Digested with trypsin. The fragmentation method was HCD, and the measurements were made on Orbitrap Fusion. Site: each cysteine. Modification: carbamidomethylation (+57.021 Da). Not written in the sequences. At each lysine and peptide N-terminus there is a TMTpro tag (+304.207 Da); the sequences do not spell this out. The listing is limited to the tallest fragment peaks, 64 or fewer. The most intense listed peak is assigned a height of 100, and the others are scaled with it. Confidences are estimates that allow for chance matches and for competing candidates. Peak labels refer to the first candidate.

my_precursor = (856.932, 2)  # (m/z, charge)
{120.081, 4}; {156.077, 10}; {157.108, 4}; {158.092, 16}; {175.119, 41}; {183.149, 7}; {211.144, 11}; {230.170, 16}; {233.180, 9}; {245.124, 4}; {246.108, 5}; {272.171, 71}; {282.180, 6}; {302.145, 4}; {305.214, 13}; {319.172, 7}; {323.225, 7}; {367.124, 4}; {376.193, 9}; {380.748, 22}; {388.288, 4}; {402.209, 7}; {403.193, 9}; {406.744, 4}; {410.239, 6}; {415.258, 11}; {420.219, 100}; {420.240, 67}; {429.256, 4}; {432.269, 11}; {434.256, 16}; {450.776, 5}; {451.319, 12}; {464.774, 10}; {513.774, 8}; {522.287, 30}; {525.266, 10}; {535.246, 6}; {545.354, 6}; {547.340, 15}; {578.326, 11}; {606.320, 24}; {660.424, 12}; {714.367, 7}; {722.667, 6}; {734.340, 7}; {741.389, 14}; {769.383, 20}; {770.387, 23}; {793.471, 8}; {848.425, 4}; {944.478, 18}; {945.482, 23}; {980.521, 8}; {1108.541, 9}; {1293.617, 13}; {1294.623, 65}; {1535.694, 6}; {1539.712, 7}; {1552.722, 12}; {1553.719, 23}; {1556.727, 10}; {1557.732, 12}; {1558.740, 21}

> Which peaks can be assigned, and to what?
157.108 (y1-H2O), 158.092 (y1-NH3), 175.119 (y1), 245.124 (y2-NH3), 246.108 (int(TGS)), 282.180 (int(PLA)), 302.145 (y3-NH3), 305.214 (intact tag), 319.172 (y3), 402.209 (y4-H2O), 403.193 (y4-NH3), 410.239 (int(PLAQ)), 420.219 (y4), 420.240 (b1), 525.266 (int(PLAQD)), 535.246 (y5), 578.326 (a2), 606.320 (b2), 734.340 (y7), 741.389 (a3), 769.383 (b3), 848.425 (parent-NH3^2), 944.478 (y9), 1293.617 (y11)

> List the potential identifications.
DWYPLAQDTGSR - confident

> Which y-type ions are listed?
y1, y3, y4, y5, y7, y9 and y11.

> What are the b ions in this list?
b1, b2 and b3.

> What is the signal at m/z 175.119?
It is y1 at m/z 175.119: the last residue (R), charge 1+.

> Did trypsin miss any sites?
Missed cleavages: none.